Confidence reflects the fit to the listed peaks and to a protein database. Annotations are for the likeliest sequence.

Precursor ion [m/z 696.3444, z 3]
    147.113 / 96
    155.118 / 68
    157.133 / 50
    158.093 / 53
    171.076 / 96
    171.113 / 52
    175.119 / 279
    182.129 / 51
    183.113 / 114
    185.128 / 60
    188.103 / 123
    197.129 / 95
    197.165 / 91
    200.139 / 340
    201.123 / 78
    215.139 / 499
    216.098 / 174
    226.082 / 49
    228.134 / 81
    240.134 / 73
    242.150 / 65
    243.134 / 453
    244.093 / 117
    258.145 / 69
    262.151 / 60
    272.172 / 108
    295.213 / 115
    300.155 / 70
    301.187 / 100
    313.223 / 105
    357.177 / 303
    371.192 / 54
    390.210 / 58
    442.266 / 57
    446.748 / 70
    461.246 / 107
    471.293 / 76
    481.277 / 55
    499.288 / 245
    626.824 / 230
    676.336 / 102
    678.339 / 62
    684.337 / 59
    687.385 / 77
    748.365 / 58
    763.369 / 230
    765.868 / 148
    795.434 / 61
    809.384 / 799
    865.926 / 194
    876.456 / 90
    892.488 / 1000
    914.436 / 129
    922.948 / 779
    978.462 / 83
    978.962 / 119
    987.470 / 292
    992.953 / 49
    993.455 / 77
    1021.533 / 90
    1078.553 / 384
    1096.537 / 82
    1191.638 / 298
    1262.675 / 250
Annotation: y1 +R (175.119) | y2 +S (262.151) | y3 +Q (390.210) | y4 +A (461.246) | y6 +SQ (676.336) | y7 +S (763.369) | y8 +L (876.456) | y10 +GY (1096.537) | y11++ +R (626.824) | y12++ +D (684.337) | y13++ +Y (765.868) | y14++ +S (809.384) | y15++ +I (865.926) | y16++ +N (922.948) | y17++ +E (987.470) | b2 +IE (243.134) | b3 +N (357.177) | y1-NH3 (158.093) | y16-NH3++ (914.436) | y17-H2O++ (978.462) | y17-NH3++ (978.962) | a2 (215.139) | internal IS-H2O (183.113) | internal SQ-CO (188.103) | internal IS (201.123) | internal SQ (216.098) | internal EN-H2O (226.082) | internal NI (228.134) | internal EN (244.093)
Match: IENISYDRGYLSSQAQSR (confident, 99%)
Mods: none; Elemental formula: C88H139N27O32; Explained intensity: 56%; Cleavages seen: 15 of 17; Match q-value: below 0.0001; Organism: Aliivibrio salmonicida; Precursor neutral mass: 2086.011 Da; Residues the ladder does not order: G9-Y10, S13-Q14
Probable co-eluting peptide: KALGEPSAFTTLR, 2+, precursor 695.89. Ions: b2 (200.139) | b3 (313.223) | b5 (499.288) | y7 (795.434) | y8 (892.488) | y9 (1021.533) | y10 (1078.553) | y11 (1191.638) | y12 (1262.675)

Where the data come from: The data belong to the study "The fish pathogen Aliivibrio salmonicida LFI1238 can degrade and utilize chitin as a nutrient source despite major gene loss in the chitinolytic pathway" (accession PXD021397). The sample derives from Aliivibrio salmonicida LFI1238. Sample details: strain: LFI1238; medium: minimal medium with 1% beta-chitin as sole carbon source; time: mid-exponential phase. Protease for the digest: trypsin. Acquired on Q Exactive with HCD.